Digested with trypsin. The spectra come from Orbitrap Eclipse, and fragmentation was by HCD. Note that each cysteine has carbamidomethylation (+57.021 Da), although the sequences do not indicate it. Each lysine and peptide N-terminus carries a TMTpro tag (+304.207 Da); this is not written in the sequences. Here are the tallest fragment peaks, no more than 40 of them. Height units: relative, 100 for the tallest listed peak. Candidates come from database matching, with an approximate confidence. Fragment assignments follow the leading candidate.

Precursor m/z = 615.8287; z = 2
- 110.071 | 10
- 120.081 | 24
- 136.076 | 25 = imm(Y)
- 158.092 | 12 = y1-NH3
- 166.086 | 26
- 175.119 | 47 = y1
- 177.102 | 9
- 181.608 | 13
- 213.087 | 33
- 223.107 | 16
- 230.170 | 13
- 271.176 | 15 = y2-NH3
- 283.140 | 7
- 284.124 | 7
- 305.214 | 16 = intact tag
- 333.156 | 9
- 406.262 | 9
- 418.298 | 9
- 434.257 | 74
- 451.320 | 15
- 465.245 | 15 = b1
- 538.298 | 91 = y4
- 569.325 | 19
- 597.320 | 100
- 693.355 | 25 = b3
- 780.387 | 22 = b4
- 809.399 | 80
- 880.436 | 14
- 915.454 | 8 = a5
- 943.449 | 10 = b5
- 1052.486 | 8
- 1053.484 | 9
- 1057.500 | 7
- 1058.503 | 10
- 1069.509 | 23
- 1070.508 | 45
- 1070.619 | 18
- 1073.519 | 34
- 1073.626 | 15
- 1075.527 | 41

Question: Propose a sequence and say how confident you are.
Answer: CLDSYLR (firm)

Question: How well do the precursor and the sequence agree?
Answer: Computed m/z 615.8272, giving +2.4 ppm error.

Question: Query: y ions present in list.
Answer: y1 and y4.

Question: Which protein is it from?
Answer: Activating signal cointegrator 1 complex subunit 2 (ASCC2, Q9H1I8), residues 90 to 96.

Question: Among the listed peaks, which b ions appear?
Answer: b1, b3, b4 and b5.